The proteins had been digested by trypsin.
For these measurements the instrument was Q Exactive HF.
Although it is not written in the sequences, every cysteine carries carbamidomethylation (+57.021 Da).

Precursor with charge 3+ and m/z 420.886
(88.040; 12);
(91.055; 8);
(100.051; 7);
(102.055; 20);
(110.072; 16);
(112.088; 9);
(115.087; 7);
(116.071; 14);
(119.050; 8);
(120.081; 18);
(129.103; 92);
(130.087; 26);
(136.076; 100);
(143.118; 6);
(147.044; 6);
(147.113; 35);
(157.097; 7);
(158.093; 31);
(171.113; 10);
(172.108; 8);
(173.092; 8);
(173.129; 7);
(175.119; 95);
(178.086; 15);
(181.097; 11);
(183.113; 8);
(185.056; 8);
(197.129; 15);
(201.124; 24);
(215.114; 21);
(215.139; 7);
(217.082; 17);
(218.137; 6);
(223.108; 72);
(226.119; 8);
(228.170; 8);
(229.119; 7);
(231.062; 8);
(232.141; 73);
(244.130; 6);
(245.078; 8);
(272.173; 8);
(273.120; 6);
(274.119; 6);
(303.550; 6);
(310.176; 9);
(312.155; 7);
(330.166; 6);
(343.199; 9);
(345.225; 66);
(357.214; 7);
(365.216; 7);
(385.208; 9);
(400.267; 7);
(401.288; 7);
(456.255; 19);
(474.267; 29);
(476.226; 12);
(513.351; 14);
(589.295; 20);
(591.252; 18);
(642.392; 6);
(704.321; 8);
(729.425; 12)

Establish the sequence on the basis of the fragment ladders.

The precursor m/z of 420.886 at charge 3+ translates to a neutral mass of 1259.636 Da.

We read the y series from the C-terminus, starting from water plus a proton (19.018):
y1 175.119: +156.101 = R
y2 232.141: +57.022 = G
y3 345.225: +113.084 = L/I
y4 474.267: +129.042 = E
y5 589.295: +115.028 = D
y6 704.321: +115.026 = D
Gap between the last y ion and the whole peptide (MH+): 556.32 = an open gap

We read the b series from the N-terminus, starting from a proton (1.007):
b2 228.170: +227.163 = a gap consistent with K + V
b3 343.199: +115.029 = D

Joining the ladders at b 343.199 and y 704.321: 214.13 = a gap consistent with L/I + T

These steps get as far as [gap 227.163]D[gap 214.13]DDELGR, leaving the gaps open. Leu and Ile weigh the same, so both are written L.

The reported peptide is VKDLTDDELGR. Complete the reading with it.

- VK: calculated 227.163, observed 227.163
- LT: calculated 214.132, observed 214.13
The whole peptide comes to 1259.636 Da, against 1259.636 measured.

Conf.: 98%
Labelled peaks: [(175.119, "y1"), (232.141, "y2"), (345.225, "y3"), (474.267, "y4"), (589.295, "y5"), (704.321, "y6"), (228.170, "b2"), (343.199, "b3"), (158.093, "y1-NH3"), (215.114, "y2-NH3"), (456.255, "y4-H2O"), (312.155, "int DLT-H2O"), (330.166, "int DLT"), (357.214, "int KDL"), (88.040, "Imm-D"), (102.055, "Imm-E"), (112.088, "Imm-R-NH3")]